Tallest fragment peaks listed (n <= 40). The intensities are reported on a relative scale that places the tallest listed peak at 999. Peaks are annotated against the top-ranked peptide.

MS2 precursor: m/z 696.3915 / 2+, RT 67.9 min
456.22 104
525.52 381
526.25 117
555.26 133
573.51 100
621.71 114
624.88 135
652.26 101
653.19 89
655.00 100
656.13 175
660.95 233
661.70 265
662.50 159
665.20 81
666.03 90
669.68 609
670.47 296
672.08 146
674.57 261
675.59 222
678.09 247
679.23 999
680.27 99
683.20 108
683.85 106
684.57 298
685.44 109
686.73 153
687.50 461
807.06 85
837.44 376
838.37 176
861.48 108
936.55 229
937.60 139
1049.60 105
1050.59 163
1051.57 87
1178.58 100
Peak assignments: {"674.57": "y6", "837.44": "y7 +Y", "936.55": "y8 +V", "1049.60": "y9 +L", "525.52": "y9++", "1178.58": "y10 +E", "456.22": "b4", "555.26": "b5 +V", "687.50": "prec-H2O++", "838.37": "y7 M+1", "937.60": "y8 M+1"}
Proposed peptide: VNELVYDVLISK 0.90
Modifications: none; Chemical formula: C64H106N14O20; Calculated monoisotopic mass: 1390.7708 Da; Precursor mass error: -1.7 ppm; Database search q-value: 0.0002; Observed mass: 1390.768 Da; Residues the ladder does not order: V1-N2, D7-K12

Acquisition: The digest was prepared with trypsin. MS2 fragmentation method: CID. Low-resolution MS/MS; allow 0.5 m/z on fragment masses.